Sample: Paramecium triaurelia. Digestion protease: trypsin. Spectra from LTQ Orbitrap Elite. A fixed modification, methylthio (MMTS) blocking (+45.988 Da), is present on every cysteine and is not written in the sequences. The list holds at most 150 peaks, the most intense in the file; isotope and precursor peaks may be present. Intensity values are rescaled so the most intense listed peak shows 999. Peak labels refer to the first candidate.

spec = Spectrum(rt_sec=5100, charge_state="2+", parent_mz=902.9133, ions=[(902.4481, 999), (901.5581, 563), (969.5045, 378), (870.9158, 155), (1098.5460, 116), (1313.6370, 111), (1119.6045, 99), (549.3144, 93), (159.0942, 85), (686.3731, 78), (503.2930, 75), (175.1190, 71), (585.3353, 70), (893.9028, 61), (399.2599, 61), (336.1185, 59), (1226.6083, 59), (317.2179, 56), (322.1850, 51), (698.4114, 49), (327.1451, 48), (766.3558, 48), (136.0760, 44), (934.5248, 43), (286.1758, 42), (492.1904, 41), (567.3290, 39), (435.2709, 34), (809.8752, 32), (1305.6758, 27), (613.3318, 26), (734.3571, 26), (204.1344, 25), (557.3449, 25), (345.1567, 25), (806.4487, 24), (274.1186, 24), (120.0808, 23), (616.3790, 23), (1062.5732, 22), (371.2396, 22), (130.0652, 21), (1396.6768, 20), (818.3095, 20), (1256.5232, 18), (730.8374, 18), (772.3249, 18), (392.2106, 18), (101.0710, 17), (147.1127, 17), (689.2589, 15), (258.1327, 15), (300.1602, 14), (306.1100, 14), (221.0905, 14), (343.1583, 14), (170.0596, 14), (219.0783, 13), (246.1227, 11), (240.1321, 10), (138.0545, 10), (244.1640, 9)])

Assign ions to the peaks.
m/z 175.1190: y1 +R
m/z 322.1850: y2 +F
m/z 435.2709: y3 +I
m/z 549.3144: y4 +N
m/z 686.3731: y5 +H
m/z 969.5045: y7 +PW
m/z 1098.5460: y8 +E
m/z 1226.6083: y9 +Q
m/z 1313.6370: y10 +S
m/z 730.8374: y11 2+ +M[+15.9949]
m/z 766.3558: y12 2+ +A
m/z 809.8752: y13 2+ +S
m/z 274.1186: b2 +WS
m/z 345.1567: b3 +A
m/z 492.1904: b4 +M[+15.9949]
m/z 1256.5232: b10
m/z 1396.6768: y11-CH4SO
m/z 734.3571: y12-CH4SO 2+
m/z 327.1451: b3-H2O
m/z 772.3249: b7-CH4SO
m/z 818.3095: b7-H2O
m/z 246.1227: a2
m/z 870.9158: prec-CH4SO 2+
m/z 893.9028: prec-H2O 2+
m/z 219.0783: int AM[+15.9949]
m/z 306.1100: int SAM[+15.9949]
m/z 101.0710: imm. Q
m/z 120.0808: imm. F
m/z 159.0942: imm. W

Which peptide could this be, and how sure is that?
WSAM[+15.9949]SQEPWHNIFR
Match probability: 99%

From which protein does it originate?
Uncharacterized protein (POCTA_138.1.T0090058, A0A8S1SCR8, Paramecium octaurelia), residues 2249 to 2262.

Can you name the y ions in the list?
y1, y2, y3, y4, y5, y7, y8, y9, y10, y11, y12 and y13.